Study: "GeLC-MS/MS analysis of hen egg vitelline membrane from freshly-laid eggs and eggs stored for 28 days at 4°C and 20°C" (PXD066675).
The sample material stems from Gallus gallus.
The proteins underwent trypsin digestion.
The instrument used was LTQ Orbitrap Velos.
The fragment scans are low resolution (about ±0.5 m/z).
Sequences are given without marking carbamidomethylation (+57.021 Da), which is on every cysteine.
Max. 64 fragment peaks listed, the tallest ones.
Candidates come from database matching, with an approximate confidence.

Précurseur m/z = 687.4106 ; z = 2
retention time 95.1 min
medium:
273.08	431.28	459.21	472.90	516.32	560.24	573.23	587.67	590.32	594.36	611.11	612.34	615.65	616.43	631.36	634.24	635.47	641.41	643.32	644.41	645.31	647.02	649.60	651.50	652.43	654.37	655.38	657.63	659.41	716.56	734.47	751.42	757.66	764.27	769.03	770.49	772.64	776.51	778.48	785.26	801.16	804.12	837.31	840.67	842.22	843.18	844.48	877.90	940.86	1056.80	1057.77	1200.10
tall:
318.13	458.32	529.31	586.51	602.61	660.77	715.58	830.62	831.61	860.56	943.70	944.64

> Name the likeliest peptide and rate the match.
GLFIIDEKGILR
Confidence: confident, 99%

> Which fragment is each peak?
830.62 [y7], 943.70 [y8], 602.61 [y10++], 715.58 [y6], 318.13 [b3], 529.31 [y9++], 944.64 [y8 isotope], 458.32 [y4], 831.61 [y7 isotope], 586.51 [y5], 431.28 [b4], 1056.80 [y9], 659.41 [b6], 716.56 [y6 isotope], 770.49 [b7-H2O], 587.67 [y5 isotope], 641.41 [b6-H2O], 1057.77 [y9 isotope], 459.21 [y4 isotope]

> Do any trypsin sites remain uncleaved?
Number missed: 1, directly after K8.

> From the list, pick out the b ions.
b3, b4 and b6.

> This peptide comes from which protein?
Peroxiredoxin-1 (PRDX1, P0CB50), residues 129 to 140.